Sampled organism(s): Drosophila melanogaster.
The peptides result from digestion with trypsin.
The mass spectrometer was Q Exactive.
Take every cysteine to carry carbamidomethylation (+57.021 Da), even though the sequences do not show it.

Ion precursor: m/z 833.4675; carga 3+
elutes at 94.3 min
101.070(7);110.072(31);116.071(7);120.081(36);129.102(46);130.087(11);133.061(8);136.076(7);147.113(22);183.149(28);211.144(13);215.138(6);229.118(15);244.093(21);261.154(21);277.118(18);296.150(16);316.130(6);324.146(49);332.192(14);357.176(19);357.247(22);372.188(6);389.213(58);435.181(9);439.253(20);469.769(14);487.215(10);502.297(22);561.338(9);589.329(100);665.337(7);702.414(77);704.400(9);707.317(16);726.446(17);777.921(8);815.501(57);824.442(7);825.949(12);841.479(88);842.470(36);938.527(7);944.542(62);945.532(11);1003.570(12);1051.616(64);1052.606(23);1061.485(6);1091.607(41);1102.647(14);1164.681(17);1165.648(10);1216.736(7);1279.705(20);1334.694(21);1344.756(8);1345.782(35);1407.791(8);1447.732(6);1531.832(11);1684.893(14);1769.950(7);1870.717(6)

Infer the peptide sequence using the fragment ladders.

The precursor m/z of 833.4675 at charge 3+ translates to a neutral mass of 2497.381 Da.

y fragments, read from the C-terminus, starting with one water and one proton (19.018):
y1 147.113: +128.095 = K
y2 261.154: +114.041 = N
y3 332.192: +71.038 = A
y4 389.213: +57.021 = G
y5 502.297: +113.084 = L/I
y6 589.329: +87.032 = S
y7 702.414: +113.085 = L/I
y8 815.501: +113.087 = L/I
y9 944.542: +129.041 = E
y10 1091.607: +147.065 = F
y12 1334.694: +243.087 = a gap that may be D + Q, or E + N, or G + W (this step gives no order)
Between the last y ion and the whole peptide (MH+): 1163.69 = unidentified residues

For the b series, read from the N-terminus and start from a proton (1.007):
b? 726.446: +725.439 = unidentified residues
b? 841.479: +115.033 = D
b? 938.527: +97.048 = P
b? 1051.616: +113.089 = L/I
b? 1164.681: +113.065 = L/I
b? 1279.705: +115.024 = D

Between the cleavages of b 1279.705 and y 1091.607, by the precursor mass: 128.08 = Q

Sequence with mass gaps: [725.439]DPLLDQFELLSLGANK. Read L as L or I.

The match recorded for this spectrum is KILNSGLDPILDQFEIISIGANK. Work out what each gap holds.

725.439: KILNSGL, 725.444 by calculation
Whole peptide: calculated 2497.379 Da, measured 2497.381.

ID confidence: 0.99
Matched peaks: immonium Q at 101.070 | immonium F at 120.081 | y1-H2O at 129.102 | y1-NH3 at 130.087 | y1 at 147.113 | int. PI-CO at 183.149 | int. PI at 211.144 | int. LD at 229.118 | int. DQ at 244.093 | y2 at 261.154 | int. FE at 277.118 | y3 at 332.192 | int. LDQ at 357.176 | y4-NH3 at 372.188 | y4 at 389.213 | int. LDPI at 439.253 | b9 2+ at 469.769 | y5 at 502.297 | y6 at 589.329 | y7 at 702.414 | b13 2+ at 704.400 | b7 at 726.446 | b14 2+ at 777.921 | y8 at 815.501 | b8-NH3 at 824.442 | b8 at 841.479 | b9 at 938.527 | y9 at 944.542 | b10 at 1051.616 | y10 at 1091.607 | b11 at 1164.681 | b12 at 1279.705 | y12 at 1334.694 | b13 at 1407.791
Probable second peptide in the scan: HWELVSEIIGFPIK/2 at m/z 834.46, with b2 at 324.146 | y3 at 357.247 | y5 at 561.338 | b5 at 665.337 | y10 at 1102.647